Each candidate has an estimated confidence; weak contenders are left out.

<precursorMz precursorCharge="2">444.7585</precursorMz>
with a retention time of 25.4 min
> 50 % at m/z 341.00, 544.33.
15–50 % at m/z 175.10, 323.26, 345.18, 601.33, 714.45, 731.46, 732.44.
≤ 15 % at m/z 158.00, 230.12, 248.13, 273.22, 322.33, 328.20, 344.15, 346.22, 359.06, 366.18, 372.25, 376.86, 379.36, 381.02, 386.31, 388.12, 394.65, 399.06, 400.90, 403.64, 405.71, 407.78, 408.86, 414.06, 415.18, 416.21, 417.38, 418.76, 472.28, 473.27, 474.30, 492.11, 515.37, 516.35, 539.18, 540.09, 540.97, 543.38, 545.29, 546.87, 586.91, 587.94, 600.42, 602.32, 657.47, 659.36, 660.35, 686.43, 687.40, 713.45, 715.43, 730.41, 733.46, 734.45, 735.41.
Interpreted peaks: 175.10 (y1 +R), 544.33 (y6), 601.33 (b5), 714.45 (b6 +I), 158.00 (y1-17), 328.20 (y3-17), 686.43 (a6), 345.18 (y3 or b1), 473.27 (b3 or y5), 545.29 (y6 13C), 602.32 (b5 13C), 715.43 (b6 13C)
Possible peptides:
  (tmt)-DAGAGIR, 75%
  (tmt)-DAGAAVR, 15%
  (tmt)-DAGGLAR, 5%
The evidence is split between these peptides.

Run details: The origin of the sample is Pelagomonas calceolata. Sample conditions: strain: CCMP1756; material: cells; medium: Aquil synthetic seawater; mixed conditions: iron replete, deplete and resupply at high and low light, day and night, plus pooled reference; fraction: 9. The digest was prepared with trypsin. Tandem mass spectra were obtained on LTQ Orbitrap Velos by means of CID fragmentation. MS2 resolution: low (0.5 m/z tolerance).